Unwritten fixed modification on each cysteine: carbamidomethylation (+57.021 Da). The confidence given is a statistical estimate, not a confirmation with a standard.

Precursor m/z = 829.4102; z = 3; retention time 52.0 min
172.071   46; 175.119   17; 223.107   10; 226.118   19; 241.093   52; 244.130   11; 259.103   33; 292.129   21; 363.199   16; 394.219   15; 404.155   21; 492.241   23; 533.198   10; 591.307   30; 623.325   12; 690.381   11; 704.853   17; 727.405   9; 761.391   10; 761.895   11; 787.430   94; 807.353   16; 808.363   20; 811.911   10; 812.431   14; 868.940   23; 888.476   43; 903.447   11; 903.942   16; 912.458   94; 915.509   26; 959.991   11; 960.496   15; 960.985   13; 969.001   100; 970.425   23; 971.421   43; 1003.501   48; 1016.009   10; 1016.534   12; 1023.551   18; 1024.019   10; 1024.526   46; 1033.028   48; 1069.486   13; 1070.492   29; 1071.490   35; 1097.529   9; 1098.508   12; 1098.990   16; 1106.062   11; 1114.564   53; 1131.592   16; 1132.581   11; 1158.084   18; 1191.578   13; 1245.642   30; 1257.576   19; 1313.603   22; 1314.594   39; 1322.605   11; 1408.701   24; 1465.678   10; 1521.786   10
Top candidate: NGSYQLSNTLYNKDTPVVETSR (firm, 99%)
Mods: none | Error: +0.1 ppm | Intensity explained: 69% | Protein match: Eukaryotic translation initiation factor 4 gamma 3-like (A0A7M6UG08) | Residues: 720-741 | Taxon: Nasonia vitripennis | Measured neutral mass: 2485.209 Da | Residues whose order the peaks leave open: N1-G2, T20-S21
Peak annotations: 172.07 = b2 | 175.12 = y1 | 241.09 = b3-18 | 259.10 = b3 | 292.13 = internal YQ | 363.20 = y3 | 394.22 = y7^2+ | 404.16 = b4-18 | 492.24 = y4 | 533.20 = b5-17 | 591.31 = y5 | 623.33 = y11^2+ | 690.38 = y6 | 704.85 = y12^2+ | 761.39 = y13^2+ | 761.90 = y13^2+ 13C | 787.43 = y7 | 811.91 = y14^2+ | 868.94 = y15^2+ | 888.48 = y8 | 903.45 = y16-18^2+ | 903.94 = y16-17^2+ | 912.46 = y16^2+ | 959.99 = y17-18^2+ | 960.50 = y17-17^2+ | 969.00 = y17^2+ | 1003.50 = y9 | 1024.02 = y18-18^2+ | 1024.53 = y18-17^2+ | 1033.03 = y18^2+ | 1106.06 = y19-17^2+ | 1114.56 = y19^2+ | 1131.59 = y10 | 1158.08 = y20^2+ | 1245.64 = y11 | 1408.70 = y12 | 1521.79 = y13
Looks chimeric with: AATVGWVYGDSTSGQR (2+, m/z 827.90): 244.13 = b3 | 807.35 = y8 | 970.43 = y9 | 1069.49 = y10

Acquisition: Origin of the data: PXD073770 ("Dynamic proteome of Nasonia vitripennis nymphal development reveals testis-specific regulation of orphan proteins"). The sample derives from Nasonia vitripennis. Digestion enzyme: trypsin. Instrument: Q Exactive HF.